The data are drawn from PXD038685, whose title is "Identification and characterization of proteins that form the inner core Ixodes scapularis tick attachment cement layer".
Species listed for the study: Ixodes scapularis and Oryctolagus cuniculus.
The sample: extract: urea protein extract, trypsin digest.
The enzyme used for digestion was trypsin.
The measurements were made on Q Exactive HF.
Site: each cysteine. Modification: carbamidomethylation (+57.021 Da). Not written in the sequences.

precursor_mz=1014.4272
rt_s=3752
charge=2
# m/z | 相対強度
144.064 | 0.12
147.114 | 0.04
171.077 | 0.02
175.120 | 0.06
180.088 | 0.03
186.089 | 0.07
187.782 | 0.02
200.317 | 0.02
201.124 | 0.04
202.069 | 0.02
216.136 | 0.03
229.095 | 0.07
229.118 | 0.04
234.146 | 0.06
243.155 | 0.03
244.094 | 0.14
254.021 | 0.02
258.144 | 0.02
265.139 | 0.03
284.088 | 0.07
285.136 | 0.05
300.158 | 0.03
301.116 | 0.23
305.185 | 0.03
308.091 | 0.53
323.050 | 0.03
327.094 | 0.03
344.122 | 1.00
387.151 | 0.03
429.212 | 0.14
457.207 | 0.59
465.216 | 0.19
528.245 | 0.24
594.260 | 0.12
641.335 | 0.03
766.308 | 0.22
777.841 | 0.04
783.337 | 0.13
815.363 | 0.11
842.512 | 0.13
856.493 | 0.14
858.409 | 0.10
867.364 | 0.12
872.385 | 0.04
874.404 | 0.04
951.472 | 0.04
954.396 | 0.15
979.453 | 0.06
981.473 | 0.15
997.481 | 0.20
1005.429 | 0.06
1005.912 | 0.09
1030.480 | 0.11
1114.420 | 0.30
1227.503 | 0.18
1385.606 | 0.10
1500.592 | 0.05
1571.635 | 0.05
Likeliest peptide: [+43.0058]-GQDLADGTICSTGDECASK
Confidence: fairly high
Lower-ranked matches: -
PTMs: carbamylation on the N-terminus
Elemental formula: C77H126N24O36S2
Precursor mass error: +9.4 ppm
Explained intensity: 61%
Bond coverage: 14 of 18
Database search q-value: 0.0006
Measured neutral mass: 2026.840 Da
Order not fixed by the main ion series: G1-Q2, D6-T8, G13-D14
Identified fragments: y(1) 147.114 | internal-DL-28 201.124 | y(2)-18 216.136 | b(2) 229.095 | internal-DL 229.118 | y(2) 234.146 | internal-QD 244.094 | internal-DLA 300.158 | y(3) 305.185 | b(3)-17 327.094 | b(3) 344.122 | a(4) 429.212 | b(4) 457.207 | y(4) 465.216 | b(5) 528.245 | y(5) 594.260 | y(7) 766.308 | b(8)-18 783.337 | y(8) 867.364 | y(9) 954.396 | precursor-18^2 1005.429 | precursor-17^2 1005.912 | y(10) 1114.420 | y(11) 1227.503 | y(14) 1500.592 | y(15) 1571.635